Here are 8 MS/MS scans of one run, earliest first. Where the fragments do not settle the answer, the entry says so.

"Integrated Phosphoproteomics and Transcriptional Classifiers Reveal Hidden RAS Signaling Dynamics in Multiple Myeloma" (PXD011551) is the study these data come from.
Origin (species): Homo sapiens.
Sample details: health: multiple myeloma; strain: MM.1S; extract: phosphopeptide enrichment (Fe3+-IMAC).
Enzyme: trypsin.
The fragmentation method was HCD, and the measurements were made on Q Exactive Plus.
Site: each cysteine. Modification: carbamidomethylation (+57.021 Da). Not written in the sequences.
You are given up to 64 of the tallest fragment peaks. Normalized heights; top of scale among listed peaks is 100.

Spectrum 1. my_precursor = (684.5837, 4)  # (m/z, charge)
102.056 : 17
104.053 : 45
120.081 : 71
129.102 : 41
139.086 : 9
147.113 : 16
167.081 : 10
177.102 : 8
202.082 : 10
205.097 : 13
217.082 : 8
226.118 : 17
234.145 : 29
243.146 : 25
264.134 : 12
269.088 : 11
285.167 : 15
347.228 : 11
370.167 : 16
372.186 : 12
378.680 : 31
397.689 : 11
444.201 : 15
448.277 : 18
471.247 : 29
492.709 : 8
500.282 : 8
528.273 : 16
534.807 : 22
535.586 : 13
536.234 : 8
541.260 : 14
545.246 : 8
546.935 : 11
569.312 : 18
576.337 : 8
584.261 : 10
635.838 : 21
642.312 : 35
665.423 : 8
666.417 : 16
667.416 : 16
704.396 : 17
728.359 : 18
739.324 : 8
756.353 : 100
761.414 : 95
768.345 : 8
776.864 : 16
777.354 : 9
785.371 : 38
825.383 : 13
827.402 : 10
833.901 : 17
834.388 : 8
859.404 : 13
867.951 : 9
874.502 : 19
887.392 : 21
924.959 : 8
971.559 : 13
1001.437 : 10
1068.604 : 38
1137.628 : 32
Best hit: RGAWGNNMNSGLNKS[Phospho]PPLGGAQTISK (prob. 0.85) / RGAWGNNMNS[Phospho]GLNKSPPLGGAQTISK (prob. 0.15)
Positional isomers that this scan does not fully resolve.
Modified residues: phosphorylation on S15; Chemical formula: C112H184N37O39PS; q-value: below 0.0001; Organism: Homo sapiens; Neutral mass: 2734.306 Da
Peak labels, assuming the first: {"imm. M": 104.053, "y1-H2O": 129.102, "y1": 147.113, "internal-NS": 202.082, "y2": 234.145, "internal-NK": 243.146, "b3": 285.167, "y3": 347.228, "b7-NH3++": 370.167, "internal-NSGL": 372.186, "b7++": 378.680, "b8++": 444.201, "y4": 448.277, "b4": 471.247, "b9-NH3++": 492.709, "b5": 528.273, "y11++": 534.807, "y12-H3PO4++": 569.312, "y5": 576.337, "b6": 642.312, "y7": 704.396, "a7": 728.359, "b7-NH3": 739.324, "b7": 756.353, "y8": 761.414, "b15-H3PO4++": 785.371, "b16-H3PO4++": 833.901, "a8": 859.404, "y17++": 867.951, "y9": 874.502, "b8": 887.392, "y18++": 924.959, "y10": 971.559, "b9": 1001.437, "y11": 1068.604, "y12-H3PO4": 1137.628}

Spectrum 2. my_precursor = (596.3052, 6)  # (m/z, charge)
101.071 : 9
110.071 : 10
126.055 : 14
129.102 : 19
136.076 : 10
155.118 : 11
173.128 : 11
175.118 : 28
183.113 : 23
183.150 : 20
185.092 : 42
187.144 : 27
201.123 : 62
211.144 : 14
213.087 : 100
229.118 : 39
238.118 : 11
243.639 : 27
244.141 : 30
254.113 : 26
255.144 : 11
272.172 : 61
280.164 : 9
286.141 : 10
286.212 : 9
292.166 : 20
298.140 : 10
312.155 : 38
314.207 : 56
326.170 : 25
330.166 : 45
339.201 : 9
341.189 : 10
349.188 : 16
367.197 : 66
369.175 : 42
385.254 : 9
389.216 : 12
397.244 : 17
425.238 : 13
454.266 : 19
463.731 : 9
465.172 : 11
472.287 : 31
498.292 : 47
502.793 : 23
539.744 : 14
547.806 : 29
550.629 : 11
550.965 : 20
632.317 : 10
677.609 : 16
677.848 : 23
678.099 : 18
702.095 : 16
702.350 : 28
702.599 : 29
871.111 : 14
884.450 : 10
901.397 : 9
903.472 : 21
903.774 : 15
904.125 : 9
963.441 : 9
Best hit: LDTIPDIPPPRPPKPHPAHDRS[Phospho]PVETCSIPR (prob. 0.55) / LDTIPDIPPPRPPKPHPAHDRSPVET[Phospho]CSIPR (prob. 0.35)
Positional isomers that this scan does not fully resolve.
Organism: Homo sapiens; Neutral mass: 3571.788 Da
Peak labels, assuming the first: {"imm. H": 110.071, "y1": 175.118, "a2": 201.123, "b2": 229.118, "y2-NH3": 255.144, "y2": 272.172, "internal-PPP": 292.166, "b3-H2O": 312.155, "internal-IPD": 326.170, "b3": 330.166, "y3": 385.254, "b4-H2O": 425.238, "y4": 472.287, "y5": 632.317, "y15++": 901.397}

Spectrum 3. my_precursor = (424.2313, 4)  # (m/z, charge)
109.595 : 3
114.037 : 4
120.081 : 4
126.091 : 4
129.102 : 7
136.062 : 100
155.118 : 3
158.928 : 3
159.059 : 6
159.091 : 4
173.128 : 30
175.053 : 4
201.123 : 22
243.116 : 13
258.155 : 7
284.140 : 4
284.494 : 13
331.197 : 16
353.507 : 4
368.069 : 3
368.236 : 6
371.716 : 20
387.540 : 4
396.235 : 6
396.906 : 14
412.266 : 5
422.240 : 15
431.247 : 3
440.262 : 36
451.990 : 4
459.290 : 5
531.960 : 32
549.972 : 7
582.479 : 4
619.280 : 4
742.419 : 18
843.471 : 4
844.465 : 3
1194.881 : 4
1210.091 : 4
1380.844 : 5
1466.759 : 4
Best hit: RTS[Phospho]IISLTPWKPSK (prob. 0.80) / RTSIIS[Phospho]LTPWKPSK (prob. 0.10)
Positional isomers that this scan does not fully resolve.
Organism: Homo sapiens; Neutral mass: 1692.896 Da
Peak labels, assuming the first: {"y1-H2O": 129.102, "imm. W": 159.091, "b2": 258.155, "y3": 331.197, "y6++": 371.716, "y7++": 422.240, "b4-H3PO4": 440.262, "y4": 459.290, "y6": 742.419, "y7": 843.471}

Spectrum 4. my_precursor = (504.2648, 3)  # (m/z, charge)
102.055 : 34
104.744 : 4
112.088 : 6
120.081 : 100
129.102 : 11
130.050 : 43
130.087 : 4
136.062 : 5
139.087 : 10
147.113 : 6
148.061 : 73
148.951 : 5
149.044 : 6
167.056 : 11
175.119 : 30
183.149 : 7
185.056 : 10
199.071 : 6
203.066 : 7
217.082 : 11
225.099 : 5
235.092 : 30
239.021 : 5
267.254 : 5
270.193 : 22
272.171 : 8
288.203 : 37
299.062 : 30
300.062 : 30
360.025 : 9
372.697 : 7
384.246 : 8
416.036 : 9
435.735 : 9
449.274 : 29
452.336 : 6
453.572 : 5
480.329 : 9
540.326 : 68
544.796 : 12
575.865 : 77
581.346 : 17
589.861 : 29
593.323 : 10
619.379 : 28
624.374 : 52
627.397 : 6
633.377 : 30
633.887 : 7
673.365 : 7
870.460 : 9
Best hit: RLPIFNRIS[Phospho]VSE (prob. 0.99)
Modified residues: phosphorylation on S9; Chemical formula: C64H108N19O21P; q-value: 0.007; Organism: Homo sapiens; Neutral mass: 1509.773 Da
Peak labels: {"imm. E": 102.055, "imm. R-NH3": 112.088, "imm. F": 120.081, "y1-H2O": 130.050, "y1": 148.061, "b3-H2O++": 175.119, "y2-H2O": 217.082, "y2": 235.092, "b2": 270.193, "b7++": 449.274, "a4": 452.336, "b4": 480.329, "b9-H3PO4++": 540.326, "b10-H3PO4++": 589.861, "b5": 627.397, "b11-H3PO4++": 633.377, "b11-H2O++": 673.365}

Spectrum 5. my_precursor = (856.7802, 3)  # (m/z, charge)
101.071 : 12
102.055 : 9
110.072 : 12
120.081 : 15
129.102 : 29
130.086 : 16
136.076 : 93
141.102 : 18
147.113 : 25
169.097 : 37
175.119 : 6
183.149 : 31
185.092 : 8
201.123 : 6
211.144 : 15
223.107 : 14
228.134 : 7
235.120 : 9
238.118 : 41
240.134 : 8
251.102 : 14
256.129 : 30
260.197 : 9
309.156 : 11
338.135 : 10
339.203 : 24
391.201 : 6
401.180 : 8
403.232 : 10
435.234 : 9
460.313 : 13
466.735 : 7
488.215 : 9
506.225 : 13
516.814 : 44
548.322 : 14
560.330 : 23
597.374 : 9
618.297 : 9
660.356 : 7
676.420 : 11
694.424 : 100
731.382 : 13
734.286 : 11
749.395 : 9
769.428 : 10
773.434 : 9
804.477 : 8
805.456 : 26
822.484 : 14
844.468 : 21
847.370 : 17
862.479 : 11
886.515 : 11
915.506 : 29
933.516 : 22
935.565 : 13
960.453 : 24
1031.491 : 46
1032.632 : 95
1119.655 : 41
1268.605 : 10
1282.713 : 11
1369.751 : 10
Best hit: TS[Phospho]SIHQLIAPASYSPIQPHSLIK (prob. 0.50) / TSS[Phospho]IHQLIAPASYSPIQPHSLIK (prob. 0.40) / T[Phospho]SSIHQLIAPASYSPIQPHSLIK (prob. 0.05)
Positional isomers that this scan does not fully resolve.
Organism: Homo sapiens; Neutral mass: 2567.319 Da
Peak labels, assuming the first: {"imm. Q": 101.071, "imm. H": 110.072, "y1-H2O": 129.102, "y1-NH3": 130.086, "imm. Y": 136.076, "internal-AP-CO": 141.102, "y1": 147.113, "internal-AP": 169.097, "internal-PI-CO": 183.149, "internal-SP": 185.092, "internal-SI": 201.123, "internal-PI": 211.144, "internal-SY-CO": 223.107, "internal-PH": 235.120, "internal-PAS-H2O": 238.118, "internal-APA": 240.134, "internal-SY": 251.102, "internal-PAS": 256.129, "y2": 260.197, "internal-SYS": 338.135, "y6-NH3++": 339.203, "y7-NH3++": 403.232, "internal-PHSL": 435.234, "y4": 460.313, "internal-PASYS": 506.225, "y9++": 516.814, "internal-PHSLI": 548.322, "y10++": 560.330, "y5": 597.374, "y6-H2O": 676.420, "y6": 694.424, "b6": 734.286, "b7-H3PO4": 749.395, "y14++": 769.428, "y7-H2O": 804.477, "y7-NH3": 805.456, "y7": 822.484, "b7": 847.370, "b8-H3PO4": 862.479, "b9-H3PO4": 933.516, "y8": 935.565, "b8": 960.453, "b9": 1031.491, "y10": 1119.655, "b12-H2O": 1268.605, "y11": 1282.713, "y12": 1369.751}

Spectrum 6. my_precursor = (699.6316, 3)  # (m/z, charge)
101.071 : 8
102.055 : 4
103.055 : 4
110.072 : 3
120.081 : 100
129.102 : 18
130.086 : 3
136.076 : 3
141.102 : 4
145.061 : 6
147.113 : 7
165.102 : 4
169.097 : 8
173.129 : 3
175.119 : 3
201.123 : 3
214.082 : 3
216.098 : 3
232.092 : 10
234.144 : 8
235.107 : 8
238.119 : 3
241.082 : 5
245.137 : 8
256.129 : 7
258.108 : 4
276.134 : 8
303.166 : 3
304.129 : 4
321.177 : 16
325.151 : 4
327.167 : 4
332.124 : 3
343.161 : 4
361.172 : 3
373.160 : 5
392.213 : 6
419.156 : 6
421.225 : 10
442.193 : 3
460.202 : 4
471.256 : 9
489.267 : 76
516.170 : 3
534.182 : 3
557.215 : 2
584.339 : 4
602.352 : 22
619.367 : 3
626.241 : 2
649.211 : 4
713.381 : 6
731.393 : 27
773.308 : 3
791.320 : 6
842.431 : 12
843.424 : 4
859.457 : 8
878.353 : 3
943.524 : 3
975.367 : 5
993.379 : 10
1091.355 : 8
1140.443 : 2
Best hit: SGSLDDS[Phospho]FSDFQELPASSK (prob. 0.75) / SGSLDDSFS[Phospho]DFQELPASSK (prob. 0.20)
Positional isomers that this scan does not fully resolve.
Organism: Homo sapiens; Neutral mass: 2095.873 Da
Peak labels, assuming the first: {"imm. Q": 101.071, "imm. E": 102.055, "imm. F": 120.081, "y1-H2O": 129.102, "y1-NH3": 130.086, "internal-PA-CO": 141.102, "b2": 145.061, "y1": 147.113, "internal-PA": 169.097, "internal-SL-CO": 173.129, "internal-SL": 201.123, "b3-H2O": 214.082, "b3": 232.092, "y2": 234.144, "internal-FS": 235.107, "internal-PAS-H2O": 238.119, "y5++": 245.137, "internal-PAS": 256.129, "internal-QE": 258.108, "internal-FQ": 276.134, "y3-H2O": 303.166, "y3": 321.177, "b4-H2O": 327.167, "internal-PASS": 343.161, "y4": 392.213, "y8-H2O++": 421.225, "b5-H2O": 442.193, "b5": 460.202, "y5-H2O": 471.256, "y5": 489.267, "b6-H2O": 557.215, "y6-H2O": 584.339, "y6": 602.352, "y7-H2O": 713.381, "y7": 731.393, "b8-H3PO4": 791.320, "y8-NH3": 842.431, "y8": 859.457, "b9-H3PO4": 878.353, "b10-H3PO4": 993.379, "b10": 1091.355, "b11-H3PO4": 1140.443}

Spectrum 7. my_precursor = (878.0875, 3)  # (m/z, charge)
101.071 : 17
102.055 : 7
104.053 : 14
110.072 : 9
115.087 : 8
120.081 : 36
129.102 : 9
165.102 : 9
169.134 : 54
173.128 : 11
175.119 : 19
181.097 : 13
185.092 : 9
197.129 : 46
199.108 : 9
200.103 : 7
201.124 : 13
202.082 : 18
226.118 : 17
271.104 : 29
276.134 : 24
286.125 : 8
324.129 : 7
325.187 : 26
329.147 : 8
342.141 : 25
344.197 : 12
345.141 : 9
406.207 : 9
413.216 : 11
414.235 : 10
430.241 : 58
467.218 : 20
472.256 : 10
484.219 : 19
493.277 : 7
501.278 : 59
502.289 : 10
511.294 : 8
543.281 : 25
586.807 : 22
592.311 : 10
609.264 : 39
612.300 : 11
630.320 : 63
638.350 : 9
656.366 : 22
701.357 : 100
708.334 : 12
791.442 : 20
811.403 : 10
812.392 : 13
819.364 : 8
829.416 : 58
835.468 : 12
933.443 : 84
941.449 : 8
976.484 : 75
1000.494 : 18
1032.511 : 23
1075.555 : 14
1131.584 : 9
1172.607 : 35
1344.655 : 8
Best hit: SNS[Phospho]APLIHGLSDTSPVFQAEAPSAR (prob. 0.65) / SNSAPLIHGLS[Phospho]DTSPVFQAEAPSAR (prob. 0.15) / SNSAPLIHGLSDTS[Phospho]PVFQAEAPSAR (prob. 0.10)
Positional isomers that this scan does not fully resolve.
Organism: Homo sapiens; Neutral mass: 2631.241 Da
Peak labels, assuming the first: {"imm. Q": 101.071, "imm. E": 102.055, "imm. H": 110.072, "imm. F": 120.081, "internal-PV-CO": 169.134, "internal-LS-CO": 173.128, "y1": 175.119, "internal-SP": 185.092, "internal-PV": 197.129, "internal-QA": 200.103, "internal-LS": 201.124, "b2": 202.082, "b3-H3PO4": 271.104, "internal-FQ": 276.134, "internal-QAE": 329.147, "b4-H3PO4": 342.141, "internal-PVF": 344.197, "y8-H2O++": 406.207, "y4-NH3": 413.216, "y4": 430.241, "internal-PVFQ": 472.256, "y5": 501.278, "y11++": 586.807, "y6": 630.320, "y7": 701.357, "y8-H2O": 811.403, "y8-NH3": 812.392, "y8": 829.416, "y9": 976.484, "y10": 1075.555, "y11": 1172.607}

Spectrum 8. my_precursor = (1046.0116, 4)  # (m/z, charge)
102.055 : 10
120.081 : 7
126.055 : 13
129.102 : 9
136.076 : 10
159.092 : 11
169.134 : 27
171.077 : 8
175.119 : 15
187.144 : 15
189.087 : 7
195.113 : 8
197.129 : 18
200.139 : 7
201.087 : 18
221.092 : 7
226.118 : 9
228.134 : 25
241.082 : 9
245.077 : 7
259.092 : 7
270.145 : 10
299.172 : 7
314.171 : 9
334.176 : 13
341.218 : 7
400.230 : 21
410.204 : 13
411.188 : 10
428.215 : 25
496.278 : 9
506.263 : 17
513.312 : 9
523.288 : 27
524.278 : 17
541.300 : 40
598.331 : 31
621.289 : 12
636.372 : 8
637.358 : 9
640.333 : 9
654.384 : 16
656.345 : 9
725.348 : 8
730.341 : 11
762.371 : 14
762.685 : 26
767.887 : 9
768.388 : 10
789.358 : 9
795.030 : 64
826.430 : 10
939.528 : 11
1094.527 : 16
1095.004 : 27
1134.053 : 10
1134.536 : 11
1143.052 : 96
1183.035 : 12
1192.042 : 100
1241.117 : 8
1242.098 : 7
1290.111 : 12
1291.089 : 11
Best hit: EALNIIGDISTSTVSTPVPPPVDDTWLQSASSHS[Phospho]PTPQR (prob. 0.55) / EALNIIGDISTSTVSTPVPPPVDDTWLQSASS[Phospho]HSPTPQR (prob. 0.10) / EALNIIGDISTSTVSTPVPPPVDDTWLQSAS[Phospho]SHSPTPQR (prob. 0.10) / EALNIIGDISTSTVSTPVPPPVDDTWLQS[Phospho]ASSHSPTPQR (prob. 0.10) / none of these (prob. 0.15)
Positional isomers that this scan does not fully resolve.
Organism: Homo sapiens; Neutral mass: 4180.017 Da
Peak labels, assuming the first: {"a1": 102.055, "imm. W": 159.092, "internal-PV-CO": 169.134, "internal-ST-H2O": 171.077, "y1": 175.119, "internal-ST": 189.087, "internal-PP": 195.113, "internal-PV": 197.129, "internal-LN-CO": 200.139, "b2": 201.087, "internal-PQ": 226.118, "internal-LN": 228.134, "internal-ALN": 299.172, "b3": 314.171, "y6-H3PO4++": 334.176, "internal-LNI": 341.218, "y3": 400.230, "b4-H2O": 410.204, "b4-NH3": 411.188, "b4": 428.215, "internal-PPPVD": 506.263, "b5-H2O": 523.288, "b5-NH3": 524.278, "b5": 541.300, "y5": 598.331, "internal-PPPVDD": 621.289, "b6-H2O": 636.372, "b6-NH3": 637.358, "b6": 654.384, "y20+++": 762.685, "y21+++": 795.030, "b8": 826.430, "y20-H3PO4++": 1094.527, "y21-H3PO4++": 1143.052, "y21-H2O++": 1183.035, "y21++": 1192.042, "y23-H3PO4++": 1241.117, "y23++": 1290.111}